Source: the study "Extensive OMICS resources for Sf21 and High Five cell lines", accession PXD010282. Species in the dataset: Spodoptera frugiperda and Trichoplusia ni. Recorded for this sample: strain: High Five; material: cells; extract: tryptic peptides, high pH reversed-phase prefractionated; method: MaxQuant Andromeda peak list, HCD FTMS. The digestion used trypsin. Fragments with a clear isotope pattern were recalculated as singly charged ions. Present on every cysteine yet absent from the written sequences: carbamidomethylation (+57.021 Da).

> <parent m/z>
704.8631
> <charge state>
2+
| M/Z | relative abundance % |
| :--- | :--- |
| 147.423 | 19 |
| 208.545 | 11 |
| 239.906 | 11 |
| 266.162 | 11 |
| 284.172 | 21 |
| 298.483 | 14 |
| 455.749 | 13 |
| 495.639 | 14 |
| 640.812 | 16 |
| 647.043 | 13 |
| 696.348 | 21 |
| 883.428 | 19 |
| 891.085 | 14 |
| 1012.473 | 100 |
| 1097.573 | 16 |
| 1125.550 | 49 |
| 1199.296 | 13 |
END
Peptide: RENPGTLDEIHK
Probability correct: 90%
Molecular formula: C59H97N19O21
Monoisotopic mass: 1407.7106 Da
Precursor mass error: +0.7 ppm
Matched intensity: 59%
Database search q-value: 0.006
Observed mass: 1407.712 Da
Residues the ladder does not order: R1-D8, H11-K12
Assignments: {"y(2)": 284.17, "b(8)": 883.43, "b(9)": 1012.47, "b(10)": 1125.55, "y(2)-H2O": 266.16, "precursor-NH3^2": 696.35}